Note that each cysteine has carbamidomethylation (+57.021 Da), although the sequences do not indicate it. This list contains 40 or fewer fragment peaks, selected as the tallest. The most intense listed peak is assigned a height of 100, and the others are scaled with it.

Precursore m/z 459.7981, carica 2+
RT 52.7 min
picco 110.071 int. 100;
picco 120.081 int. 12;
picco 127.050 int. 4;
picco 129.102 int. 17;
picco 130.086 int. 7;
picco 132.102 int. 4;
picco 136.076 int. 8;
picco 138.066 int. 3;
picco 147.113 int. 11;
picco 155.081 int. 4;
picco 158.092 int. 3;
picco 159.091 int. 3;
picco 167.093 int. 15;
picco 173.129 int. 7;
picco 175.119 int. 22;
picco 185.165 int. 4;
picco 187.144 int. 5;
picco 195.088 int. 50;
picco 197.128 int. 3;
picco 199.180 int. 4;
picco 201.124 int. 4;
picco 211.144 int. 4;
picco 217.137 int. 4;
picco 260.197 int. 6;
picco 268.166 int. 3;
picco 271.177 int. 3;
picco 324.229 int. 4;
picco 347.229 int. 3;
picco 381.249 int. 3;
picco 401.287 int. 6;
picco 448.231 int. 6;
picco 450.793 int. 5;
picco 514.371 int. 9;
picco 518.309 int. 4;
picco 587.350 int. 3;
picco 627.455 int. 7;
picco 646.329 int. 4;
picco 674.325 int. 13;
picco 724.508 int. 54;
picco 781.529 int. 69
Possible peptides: {"HGPLIIIR": "99%"}
Modified residues: none | Elemental formula: C43H75N13O9 | Monoisotopic mass: 917.5811 Da | Precursor mass error: +0.6 ppm | Bond coverage: 6 of 7 | Order not fixed by the main ion series: none
Marked peaks: 175.12 -> y1, 401.29 -> y3, 514.37 -> y4, 627.46 -> y5, 724.51 -> y6, 781.53 -> y7, 195.09 -> b2, 518.31 -> b5, 158.09 -> y1-NH3, 271.18 -> y2-NH3, 167.09 -> a2, 450.79 -> p-H2O++, 155.08 -> internal-GP, 211.14 -> internal-PL, 268.17 -> internal-GPL, 324.23 -> internal-PLI, 381.25 -> internal-GPLI, 110.07 -> Imm-H

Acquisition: Digestion: trypsin. How were the spectra acquired? On Orbitrap Exploris 480, using HCD.